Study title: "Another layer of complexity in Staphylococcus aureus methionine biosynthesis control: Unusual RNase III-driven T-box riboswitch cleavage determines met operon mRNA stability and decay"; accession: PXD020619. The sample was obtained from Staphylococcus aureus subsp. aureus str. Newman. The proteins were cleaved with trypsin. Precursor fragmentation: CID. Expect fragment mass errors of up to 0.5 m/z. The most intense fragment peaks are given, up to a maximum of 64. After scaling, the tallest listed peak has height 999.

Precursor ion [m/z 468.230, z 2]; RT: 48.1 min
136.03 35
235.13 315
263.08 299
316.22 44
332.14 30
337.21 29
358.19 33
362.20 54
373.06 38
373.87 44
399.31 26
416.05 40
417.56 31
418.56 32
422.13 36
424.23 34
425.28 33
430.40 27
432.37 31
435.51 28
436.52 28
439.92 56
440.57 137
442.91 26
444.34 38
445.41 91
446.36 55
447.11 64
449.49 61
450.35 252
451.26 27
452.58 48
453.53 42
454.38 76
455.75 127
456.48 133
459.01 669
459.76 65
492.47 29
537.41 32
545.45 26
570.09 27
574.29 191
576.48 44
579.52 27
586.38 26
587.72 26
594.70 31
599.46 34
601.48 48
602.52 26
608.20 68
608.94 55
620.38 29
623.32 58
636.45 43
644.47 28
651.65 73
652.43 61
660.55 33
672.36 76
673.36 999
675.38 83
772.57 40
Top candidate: YVVEEMR[Label:13C(6)15N(4)] 98%
Molecular formula: C34[13C]6H64N6[15N]4O13S
Calculated monoisotopic mass: 934.4458 Da
Explained intensity: 49%
Backbone bonds with an ion: 4 of 6
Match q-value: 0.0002
Observed mass: 934.445 Da
Residues whose order the peaks leave open: Y1-V2, M6-R7
Ion assignments:
235.13	a2
263.08	b2
316.22	y2
362.20	b3
445.41	y3
459.01	precursor-H2O++
574.29	y4
620.38	b5
673.36	y5